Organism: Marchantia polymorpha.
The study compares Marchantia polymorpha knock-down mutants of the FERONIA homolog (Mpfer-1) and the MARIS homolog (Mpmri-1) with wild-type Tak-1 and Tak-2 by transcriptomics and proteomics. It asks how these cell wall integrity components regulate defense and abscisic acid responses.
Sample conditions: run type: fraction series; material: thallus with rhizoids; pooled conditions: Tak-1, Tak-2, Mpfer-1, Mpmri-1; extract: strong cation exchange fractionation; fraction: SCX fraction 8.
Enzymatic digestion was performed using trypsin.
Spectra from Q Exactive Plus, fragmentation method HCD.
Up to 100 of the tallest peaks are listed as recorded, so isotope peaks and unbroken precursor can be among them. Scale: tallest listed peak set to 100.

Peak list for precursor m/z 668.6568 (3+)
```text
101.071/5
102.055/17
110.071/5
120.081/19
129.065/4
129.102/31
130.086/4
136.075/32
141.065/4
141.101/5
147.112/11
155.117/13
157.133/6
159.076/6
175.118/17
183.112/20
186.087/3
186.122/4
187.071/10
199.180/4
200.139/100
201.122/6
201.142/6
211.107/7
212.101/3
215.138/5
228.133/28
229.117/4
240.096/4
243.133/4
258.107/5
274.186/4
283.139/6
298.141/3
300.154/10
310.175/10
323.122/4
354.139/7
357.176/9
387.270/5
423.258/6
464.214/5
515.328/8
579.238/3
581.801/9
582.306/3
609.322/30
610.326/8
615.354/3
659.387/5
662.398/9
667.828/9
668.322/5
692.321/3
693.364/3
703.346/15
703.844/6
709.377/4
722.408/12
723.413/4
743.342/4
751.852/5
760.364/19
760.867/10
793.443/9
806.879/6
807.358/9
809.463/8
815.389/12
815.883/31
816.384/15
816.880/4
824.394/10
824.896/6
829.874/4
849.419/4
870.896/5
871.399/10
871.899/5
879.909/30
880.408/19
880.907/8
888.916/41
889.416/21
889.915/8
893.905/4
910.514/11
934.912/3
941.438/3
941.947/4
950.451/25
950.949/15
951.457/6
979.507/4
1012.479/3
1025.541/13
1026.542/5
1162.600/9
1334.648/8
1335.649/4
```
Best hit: NLEQNAGDHDTFFQLVR
Match confidence: very high, 99%
Alternatives: none close
Modified residues: none
Calculated monoisotopic mass: 2002.9497 Da
Bonds covered: 14 of 16
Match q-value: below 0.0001
Measured neutral mass: 2002.949 Da
Fragment matches: 101.071 imm. Q; 102.055 imm. E; 110.071 imm. H; 120.081 imm. F; 129.065 int. AG; 175.118 y1; 186.087 int. NA; 200.139 a2; 201.142 a2+i; 211.107 b2-NH3; 215.138 int. LE-CO; 228.133 b2; 240.096 int. EQ-H2O; 243.133 int. LE; 258.107 int. EQ; 274.186 y2; 354.139 int. HDT; 357.176 b3; 387.270 y3; 515.328 y4; 581.801 y9²⁺; 582.306 y9²⁺+i; 662.398 y5; 703.346 y12²⁺; 703.844 y12²⁺+i; 751.852 y13-NH3²⁺; 760.364 y13²⁺; 760.867 y13²⁺+i; 809.463 y6; 815.389 y14-H2O²⁺; 815.883 y14-NH3²⁺; 816.384 y14-NH3²⁺+i; 816.880 y14-NH3²⁺+2i; 824.394 y14²⁺; 824.896 y14²⁺+i; 879.909 y15-H2O²⁺; 880.408 y15-H2O²⁺+i; 880.907 y15-H2O²⁺+2i; 888.916 y15²⁺; 889.416 y15²⁺+i; 889.915 y15²⁺+2i; 910.514 y7; 1025.541 y8; 1026.542 y8+i; 1162.600 y9; 1334.648 y11; 1335.649 y11+i